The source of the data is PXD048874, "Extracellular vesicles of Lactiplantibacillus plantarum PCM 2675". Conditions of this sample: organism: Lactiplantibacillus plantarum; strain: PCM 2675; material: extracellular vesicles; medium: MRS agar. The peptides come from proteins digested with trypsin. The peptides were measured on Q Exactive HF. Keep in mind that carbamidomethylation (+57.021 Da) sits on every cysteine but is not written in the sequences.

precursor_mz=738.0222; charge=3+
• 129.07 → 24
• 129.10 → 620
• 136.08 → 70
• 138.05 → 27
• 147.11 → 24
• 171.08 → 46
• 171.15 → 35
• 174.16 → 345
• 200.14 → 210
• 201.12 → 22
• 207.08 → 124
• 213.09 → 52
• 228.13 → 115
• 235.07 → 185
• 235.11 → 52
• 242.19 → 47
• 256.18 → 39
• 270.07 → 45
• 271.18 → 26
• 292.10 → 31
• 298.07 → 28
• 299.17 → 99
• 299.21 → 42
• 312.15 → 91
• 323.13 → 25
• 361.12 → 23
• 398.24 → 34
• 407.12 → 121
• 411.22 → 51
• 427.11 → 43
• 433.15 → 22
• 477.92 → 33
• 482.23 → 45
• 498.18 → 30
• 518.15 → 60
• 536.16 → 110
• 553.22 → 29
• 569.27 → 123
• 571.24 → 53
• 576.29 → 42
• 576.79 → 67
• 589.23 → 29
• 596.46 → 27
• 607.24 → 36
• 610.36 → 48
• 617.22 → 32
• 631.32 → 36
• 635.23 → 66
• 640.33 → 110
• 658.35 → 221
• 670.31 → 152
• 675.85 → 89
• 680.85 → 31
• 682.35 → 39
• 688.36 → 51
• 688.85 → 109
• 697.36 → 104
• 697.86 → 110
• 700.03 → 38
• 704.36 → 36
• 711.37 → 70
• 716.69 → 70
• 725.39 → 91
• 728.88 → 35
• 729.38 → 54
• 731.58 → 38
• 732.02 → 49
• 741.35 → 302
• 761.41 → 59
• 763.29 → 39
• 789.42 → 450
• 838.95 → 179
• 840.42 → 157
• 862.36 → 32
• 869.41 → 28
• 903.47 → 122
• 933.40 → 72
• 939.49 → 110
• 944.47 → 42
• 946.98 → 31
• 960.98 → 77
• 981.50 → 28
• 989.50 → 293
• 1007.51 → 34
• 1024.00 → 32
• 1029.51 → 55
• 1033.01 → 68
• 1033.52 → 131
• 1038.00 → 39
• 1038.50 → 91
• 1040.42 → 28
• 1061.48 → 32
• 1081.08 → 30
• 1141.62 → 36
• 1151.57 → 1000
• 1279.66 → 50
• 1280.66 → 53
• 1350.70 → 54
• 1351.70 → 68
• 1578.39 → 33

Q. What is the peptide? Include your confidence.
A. M[Oxidation]SGDEVGAVAKPDVVATSGSYR [confident]

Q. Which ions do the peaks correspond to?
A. 129.07 = int(GA), 136.08 = immonium Y, 171.08 = b2-CH4SO, 200.14 = int(AK), 207.08 = a2, 213.09 = int(PD), 228.13 = int(VGA), 235.07 = b2, 292.10 = b3, 299.17 = int(GAVA), 299.21 = int(VAK), 312.15 = int(PDV), 407.12 = b4, 411.22 = int(PDVV), 482.23 = y4, 518.15 = b5-H2O, 536.16 = b5, 569.27 = y5, 571.24 = b6-CH4SO, 576.29 = y11²⁺, 607.24 = a6, 617.22 = b6-H2O, 635.23 = b6, 640.33 = y12²⁺, 670.31 = y6, 675.85 = y13²⁺, 716.69 = prec-CH4SO³⁺, 725.39 = y14²⁺, 732.02 = prec-H2O³⁺, 741.35 = y7, 763.29 = b8, 789.42 = y16²⁺, 838.95 = y17²⁺, 840.42 = y8, 862.36 = b9, 903.47 = y18²⁺, 933.40 = b10, 939.49 = y9, 960.98 = y19²⁺, 989.50 = y20²⁺, 1024.00 = y21-H2O²⁺, 1033.01 = y21²⁺, 1033.52 = y21²⁺ M+1, 1151.57 = y11, 1279.66 = y12, 1280.66 = y12 M+1, 1350.70 = y13, 1351.70 = y13 M+1

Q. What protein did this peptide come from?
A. SH3 domain-containing protein (JH395_04225, A0AAX1KBQ8, Lactiplantibacillus plantarum), residues 552 to 573 (other genes whose proteins hold it: 1).

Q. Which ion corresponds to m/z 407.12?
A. The peak at m/z 407.12 is the ion b4, which here means the first 4 residues (MSGD), charge 1+.